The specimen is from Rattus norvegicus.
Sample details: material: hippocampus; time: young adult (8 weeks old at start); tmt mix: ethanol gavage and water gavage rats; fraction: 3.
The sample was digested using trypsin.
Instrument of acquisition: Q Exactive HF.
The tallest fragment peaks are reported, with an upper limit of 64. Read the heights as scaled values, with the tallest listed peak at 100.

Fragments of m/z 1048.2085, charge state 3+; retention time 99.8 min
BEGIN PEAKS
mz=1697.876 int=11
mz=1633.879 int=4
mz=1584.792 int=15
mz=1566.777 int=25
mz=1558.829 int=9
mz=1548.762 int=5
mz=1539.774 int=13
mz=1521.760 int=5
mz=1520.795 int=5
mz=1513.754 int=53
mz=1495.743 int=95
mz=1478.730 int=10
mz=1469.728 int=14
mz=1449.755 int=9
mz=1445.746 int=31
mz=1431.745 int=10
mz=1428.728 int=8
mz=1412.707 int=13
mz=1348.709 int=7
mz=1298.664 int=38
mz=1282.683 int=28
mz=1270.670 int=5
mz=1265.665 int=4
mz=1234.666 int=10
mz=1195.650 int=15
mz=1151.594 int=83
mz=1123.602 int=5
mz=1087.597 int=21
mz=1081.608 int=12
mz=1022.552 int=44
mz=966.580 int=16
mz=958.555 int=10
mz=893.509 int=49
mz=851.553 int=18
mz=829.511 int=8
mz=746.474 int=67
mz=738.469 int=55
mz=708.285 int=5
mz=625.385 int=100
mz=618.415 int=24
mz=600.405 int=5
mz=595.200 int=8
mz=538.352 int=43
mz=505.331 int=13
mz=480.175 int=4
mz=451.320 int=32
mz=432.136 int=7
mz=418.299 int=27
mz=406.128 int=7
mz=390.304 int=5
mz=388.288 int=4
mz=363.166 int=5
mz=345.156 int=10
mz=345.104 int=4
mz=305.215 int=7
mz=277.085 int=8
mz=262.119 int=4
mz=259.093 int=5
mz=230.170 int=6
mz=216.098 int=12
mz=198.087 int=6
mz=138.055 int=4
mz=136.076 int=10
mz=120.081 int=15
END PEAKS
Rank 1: (tmtpro)-ISLQM(ox)EEFNTAIYSNDDLLSSK(tmtpro), probability 0.99
Modified residues: a TMTpro tag on the N-terminus, oxidation on M5 and a TMTpro tag on K22
Formula: C125[13C]14H222N28[15N]4O47S
Explained intensity: 93%
Backbone bonds with an ion: 21 of 21
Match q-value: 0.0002
From protein: Reticulon-4 (Rtn4, Q9JK11)
Protein positions: 802-823
Species: Rattus norvegicus
Observed mass: 3141.604 Da
Fragment assignments: 451.320 y1 | 538.352 y2 | 625.385 y3 | 738.469 y4 | 851.553 y5 | 966.580 y6 | 1081.608 y7 | 1195.650 y8 | 1282.683 y9 | 1445.746 y10 | 1558.829 y11 | 418.299 b1 | 505.331 b2 | 618.415 b3 | 746.474 b4 | 893.509 b5 | 1022.552 b6 | 1151.594 b7 | 1298.664 b8 | 1412.707 b9 | 1513.754 b10 | 1584.792 b11 | 1697.876 b12 | 1265.665 y9-NH3 | 1428.728 y10-NH3 | 600.405 b3-H2O | 829.511 b5-CH4SO | 958.555 b6-CH4SO | 1087.597 b7-CH4SO | 1234.666 b8-CH4SO | 1348.709 b9-CH4SO | 1449.755 b10-CH4SO | 1495.743 b10-H2O | 1520.795 b11-CH4SO | 1566.777 b11-H2O | 1633.879 b12-CH4SO | 390.304 a1 | 1123.602 a7 | 1270.670 a8 | 198.087 internal NT-H2O | 216.098 internal NT | 259.093 internal EE | 262.119 internal FN | 277.085 internal M(ox)E | 345.104 internal NDD | 345.156 internal FNT-H2O | 363.166 internal FNT | 406.128 internal M(ox)EE | 432.136 internal SNDD | 480.175 internal YSND | 120.081 immonium F | 136.076 immonium Y | 305.215 intact tag